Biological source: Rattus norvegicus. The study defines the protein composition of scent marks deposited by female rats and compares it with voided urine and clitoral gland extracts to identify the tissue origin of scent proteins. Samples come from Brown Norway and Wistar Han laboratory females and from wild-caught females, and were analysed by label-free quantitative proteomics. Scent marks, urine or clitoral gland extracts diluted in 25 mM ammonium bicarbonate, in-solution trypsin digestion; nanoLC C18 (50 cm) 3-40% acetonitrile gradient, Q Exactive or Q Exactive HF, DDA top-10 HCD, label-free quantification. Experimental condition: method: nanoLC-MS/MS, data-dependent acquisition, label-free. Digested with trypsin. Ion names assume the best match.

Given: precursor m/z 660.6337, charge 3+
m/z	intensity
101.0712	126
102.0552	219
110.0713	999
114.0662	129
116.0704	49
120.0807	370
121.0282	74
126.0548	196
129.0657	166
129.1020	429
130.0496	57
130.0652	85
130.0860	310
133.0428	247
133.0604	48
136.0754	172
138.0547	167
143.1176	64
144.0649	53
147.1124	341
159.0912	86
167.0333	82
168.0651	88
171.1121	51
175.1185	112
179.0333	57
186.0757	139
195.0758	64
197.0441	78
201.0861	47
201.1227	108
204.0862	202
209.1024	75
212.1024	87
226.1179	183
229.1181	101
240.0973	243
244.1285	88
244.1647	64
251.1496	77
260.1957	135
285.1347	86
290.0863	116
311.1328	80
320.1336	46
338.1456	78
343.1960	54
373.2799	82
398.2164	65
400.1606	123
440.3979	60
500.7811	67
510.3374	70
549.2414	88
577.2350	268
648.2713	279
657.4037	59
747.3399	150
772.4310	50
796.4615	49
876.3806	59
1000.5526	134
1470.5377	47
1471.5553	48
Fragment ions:
147.1124 → y1
260.1957 → y2
373.2799 → y3
510.3374 → y4
657.4037 → y5
772.4310 → y6
240.0973 → b2
311.1328 → b3
577.2350 → b5
648.2713 → b6
747.3399 → b7
876.3806 → b8
1470.5377 → b13
129.1020 → y1-H2O
130.0860 → y1-NH3
212.1024 → a2
549.2414 → a5
143.1176 → internal-AV-CO
171.1121 → internal-AV
201.0861 → internal-AE
201.1227 → internal-VE-CO
209.1024 → internal-HA
229.1181 → internal-VE
251.1496 → internal-HI
285.1347 → internal-FH
320.1336 → internal-AEH-H2O
338.1456 → internal-AEH
398.2164 → internal-FHI
400.1606 → internal-DFH
101.0712 → imm(Q)
102.0552 → imm(E)
110.0713 → imm(H)
120.0807 → imm(F)
133.0428 → imm(C(cam))
Proposed sequence: [Gln->pyro-Glu]-QQAEHAVEGDC[Carbamidomethyl]DFHILK
Estimated probability: 99%
Modifications: cyclisation to pyroglutamate on the N-terminus and carbamidomethylation on C11
Elemental formula: C85H126N24O29S
Precursor error: -2.6 ppm
Backbone bonds with an ion: 12 of 16
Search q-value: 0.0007
Taxon: Rattus norvegicus
Measured neutral mass: 1978.879 Da
Order not fixed by the main ion series: Q1-Q2, E4-H5, G9-C11